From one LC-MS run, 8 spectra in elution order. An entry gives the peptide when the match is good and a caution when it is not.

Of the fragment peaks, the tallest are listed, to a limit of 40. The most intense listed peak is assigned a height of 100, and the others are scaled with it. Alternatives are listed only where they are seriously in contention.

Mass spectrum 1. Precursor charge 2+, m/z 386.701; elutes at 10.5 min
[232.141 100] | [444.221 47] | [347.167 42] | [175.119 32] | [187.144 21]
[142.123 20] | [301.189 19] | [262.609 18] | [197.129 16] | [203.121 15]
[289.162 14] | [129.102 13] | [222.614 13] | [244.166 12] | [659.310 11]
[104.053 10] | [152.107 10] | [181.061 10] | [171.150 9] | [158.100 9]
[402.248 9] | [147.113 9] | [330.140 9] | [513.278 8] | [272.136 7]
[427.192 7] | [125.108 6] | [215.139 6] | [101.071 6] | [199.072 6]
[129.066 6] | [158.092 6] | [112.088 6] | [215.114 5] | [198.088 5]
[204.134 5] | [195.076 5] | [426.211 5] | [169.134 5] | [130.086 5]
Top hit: DVIPDGR selected as M+1 0.40; else TINDGPR 0.15; else another sequence or form 0.45
The evidence is split between these peptides.
What each peak is for the first candidate: y1 (175.119); y2 (232.141); y3 (347.167); y4 (444.221); y4^2 (222.614); y1-NH3 (158.092); y2-NH3 (215.114); y3-NH3 (330.140); y4-H2O (426.211); y4-NH3 (427.192); Imm-R-NH3 (112.088)

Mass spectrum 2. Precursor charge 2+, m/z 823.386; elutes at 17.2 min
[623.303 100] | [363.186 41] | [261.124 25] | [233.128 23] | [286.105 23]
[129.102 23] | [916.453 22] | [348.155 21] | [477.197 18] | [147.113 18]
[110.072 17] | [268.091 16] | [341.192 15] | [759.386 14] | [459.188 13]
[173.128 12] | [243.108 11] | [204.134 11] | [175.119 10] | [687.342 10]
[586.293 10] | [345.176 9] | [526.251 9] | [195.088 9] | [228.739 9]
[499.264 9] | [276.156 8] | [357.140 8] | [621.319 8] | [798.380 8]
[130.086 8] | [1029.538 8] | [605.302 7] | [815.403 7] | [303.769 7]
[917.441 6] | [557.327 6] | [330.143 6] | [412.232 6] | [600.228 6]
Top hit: DSTANQLTQTSSAHGK 0.90
Mods: none
What each peak is: y1 (147.113); y2 (204.134); y3 (341.192); y4 (412.232); y5 (499.264); y6 (586.293); y7 (687.342); y8 (815.403); y9 (916.453); y10 (1029.538); y1-H2O (129.102); y1-NH3 (130.086); y8-NH3 (798.380); b3-H2O (286.105); b4-H2O (357.140); b6-NH3 (600.228); Imm-H (110.072)

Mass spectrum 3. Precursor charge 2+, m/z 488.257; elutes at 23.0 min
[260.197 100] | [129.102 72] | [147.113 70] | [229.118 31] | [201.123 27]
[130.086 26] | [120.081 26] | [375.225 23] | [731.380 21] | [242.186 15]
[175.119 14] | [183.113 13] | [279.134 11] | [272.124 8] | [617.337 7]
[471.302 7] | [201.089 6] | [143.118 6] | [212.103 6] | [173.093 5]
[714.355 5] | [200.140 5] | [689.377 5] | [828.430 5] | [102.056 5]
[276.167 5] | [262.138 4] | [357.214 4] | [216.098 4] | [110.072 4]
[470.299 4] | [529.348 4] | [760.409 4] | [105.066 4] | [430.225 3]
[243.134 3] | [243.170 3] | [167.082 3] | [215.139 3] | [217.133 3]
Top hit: FPNQNVTR 0.90
Mods: none
What each peak is: y1 (175.119); y2 (276.167); y5 (617.337); y6 (731.380); y7 (828.430); y6-NH3 (714.355); a2 (217.133); Imm-F (120.081)

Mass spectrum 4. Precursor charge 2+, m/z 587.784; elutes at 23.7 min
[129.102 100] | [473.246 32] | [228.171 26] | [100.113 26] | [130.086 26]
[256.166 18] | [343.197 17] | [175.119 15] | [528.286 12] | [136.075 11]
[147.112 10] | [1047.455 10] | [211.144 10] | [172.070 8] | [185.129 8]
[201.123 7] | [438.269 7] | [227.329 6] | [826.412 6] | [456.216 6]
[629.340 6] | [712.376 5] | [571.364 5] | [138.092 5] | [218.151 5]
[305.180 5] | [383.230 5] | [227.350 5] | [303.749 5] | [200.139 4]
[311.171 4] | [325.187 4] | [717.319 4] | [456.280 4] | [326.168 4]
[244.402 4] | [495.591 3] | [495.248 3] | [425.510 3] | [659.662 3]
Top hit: none found

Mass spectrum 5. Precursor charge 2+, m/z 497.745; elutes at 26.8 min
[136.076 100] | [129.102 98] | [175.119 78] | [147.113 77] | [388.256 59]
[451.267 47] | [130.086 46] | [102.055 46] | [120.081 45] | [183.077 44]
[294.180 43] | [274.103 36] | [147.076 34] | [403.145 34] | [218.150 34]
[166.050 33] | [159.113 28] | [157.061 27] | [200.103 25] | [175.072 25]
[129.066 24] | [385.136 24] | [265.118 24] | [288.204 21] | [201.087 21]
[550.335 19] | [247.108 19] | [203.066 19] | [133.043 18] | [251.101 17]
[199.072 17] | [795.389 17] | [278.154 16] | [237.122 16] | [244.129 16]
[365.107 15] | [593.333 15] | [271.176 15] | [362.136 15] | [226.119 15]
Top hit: AQSDAEVFK 0.80; else another sequence or form 0.20
What each peak is: y1 (147.113); y2 (294.180); y5 (593.333); y7 (795.389); b2 (200.103); y1-H2O (129.102); y1-NH3 (130.086); b2-NH3 (183.077); b4-NH3 (385.136); internal SDA (274.103); internal SDAE (403.145); Imm-E (102.055); Imm-F (120.081)

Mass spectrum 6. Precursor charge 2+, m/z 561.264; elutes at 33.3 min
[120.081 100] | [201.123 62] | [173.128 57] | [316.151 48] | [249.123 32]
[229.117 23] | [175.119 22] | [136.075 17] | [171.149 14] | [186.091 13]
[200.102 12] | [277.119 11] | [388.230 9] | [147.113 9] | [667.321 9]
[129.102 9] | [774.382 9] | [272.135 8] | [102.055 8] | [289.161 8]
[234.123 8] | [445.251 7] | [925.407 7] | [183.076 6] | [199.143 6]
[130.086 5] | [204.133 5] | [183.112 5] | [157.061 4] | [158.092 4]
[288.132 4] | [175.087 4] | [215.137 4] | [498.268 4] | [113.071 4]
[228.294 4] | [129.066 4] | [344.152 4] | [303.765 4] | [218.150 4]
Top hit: unidentified

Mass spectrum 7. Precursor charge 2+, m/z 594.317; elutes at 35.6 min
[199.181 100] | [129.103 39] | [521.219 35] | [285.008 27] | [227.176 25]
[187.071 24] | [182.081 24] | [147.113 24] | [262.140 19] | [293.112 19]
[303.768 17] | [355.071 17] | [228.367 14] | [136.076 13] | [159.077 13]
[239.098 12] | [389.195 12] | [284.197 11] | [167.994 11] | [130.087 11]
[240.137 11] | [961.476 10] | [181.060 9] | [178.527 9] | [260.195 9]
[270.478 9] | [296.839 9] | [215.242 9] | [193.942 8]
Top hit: LILNNVSGDDK 0.90
Mods: none
What each peak is: y1 (147.113); y2 (262.140); y5 (521.219); b2 (227.176); y1-H2O (129.103); y1-NH3 (130.087); a2 (199.181)

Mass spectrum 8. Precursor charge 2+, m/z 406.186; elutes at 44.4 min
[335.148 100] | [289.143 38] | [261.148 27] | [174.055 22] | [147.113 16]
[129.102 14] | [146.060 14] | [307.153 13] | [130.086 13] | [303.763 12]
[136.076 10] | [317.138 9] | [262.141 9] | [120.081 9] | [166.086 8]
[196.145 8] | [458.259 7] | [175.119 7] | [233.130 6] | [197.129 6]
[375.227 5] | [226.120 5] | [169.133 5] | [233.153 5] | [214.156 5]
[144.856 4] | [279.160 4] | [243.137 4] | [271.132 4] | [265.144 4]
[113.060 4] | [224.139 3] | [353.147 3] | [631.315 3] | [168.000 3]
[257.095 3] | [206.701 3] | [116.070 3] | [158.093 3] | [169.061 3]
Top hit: not identified

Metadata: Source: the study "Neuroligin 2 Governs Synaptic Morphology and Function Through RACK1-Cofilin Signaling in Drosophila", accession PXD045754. Organism: Drosophila melanogaster. The sample: extract: affinity pull-down. Enzymatic digestion was performed using trypsin. The instrument in this experiment was Q Exactive; ions were fragmented by HCD.